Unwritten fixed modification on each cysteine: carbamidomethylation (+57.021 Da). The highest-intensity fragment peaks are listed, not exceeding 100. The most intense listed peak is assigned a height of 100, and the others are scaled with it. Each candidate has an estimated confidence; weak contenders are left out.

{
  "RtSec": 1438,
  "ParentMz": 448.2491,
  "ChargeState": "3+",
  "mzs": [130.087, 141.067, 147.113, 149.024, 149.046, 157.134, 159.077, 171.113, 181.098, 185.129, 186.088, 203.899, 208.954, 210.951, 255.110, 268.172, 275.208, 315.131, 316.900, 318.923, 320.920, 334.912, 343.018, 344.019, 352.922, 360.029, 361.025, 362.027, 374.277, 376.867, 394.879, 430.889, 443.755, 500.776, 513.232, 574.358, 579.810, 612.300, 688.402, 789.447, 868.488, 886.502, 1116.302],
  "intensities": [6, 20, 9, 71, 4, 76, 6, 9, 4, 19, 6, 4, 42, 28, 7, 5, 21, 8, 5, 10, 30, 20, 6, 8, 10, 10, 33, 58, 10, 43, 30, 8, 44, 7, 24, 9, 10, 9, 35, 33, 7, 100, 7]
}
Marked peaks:
130.087 y1-NH3+
141.067 int GT-H2O
147.113 y1+
157.134 a2+
159.077 int GT
171.113 int LG
185.129 b2+
186.088 int NA
275.208 y2+
315.131 int NAE
374.277 y3+
443.755 y8++
500.776 y9++
513.232 int PTNAE
574.358 y5+
579.810 y11++
612.300 int PTNAEV
688.402 y6+
789.447 y7+
868.488 y8-H2O+
886.502 y8+
Top candidate: ALGTNPTNAEVKK
Est. probability: 99%
Modifications: none; Calculated mass: 1341.7252 Da; Precursor error: +0.2 ppm; Share of listed intensity explained: 51%; Source protein: Myosin light chain 1/3, skeletal muscle isoform (Myl1, P05977); Location: 75-87; Taxon: Mus musculus

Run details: The sample was taken from Mus musculus. Laser microdissection of type I and II soleus fiber sarcoplasm; formic acid lysis, reduction/alkylation, tryptic digestion; ~200 ng peptides on UltiMate 3000 nano LC coupled to Q Exactive, label-free DDA; Mascot search, spectral counting. The sample: material: soleus muscle fiber sarcoplasm, laser-microdissected; extract: tryptic digest. The sample was digested using trypsin. Spectrometer: Q Exactive.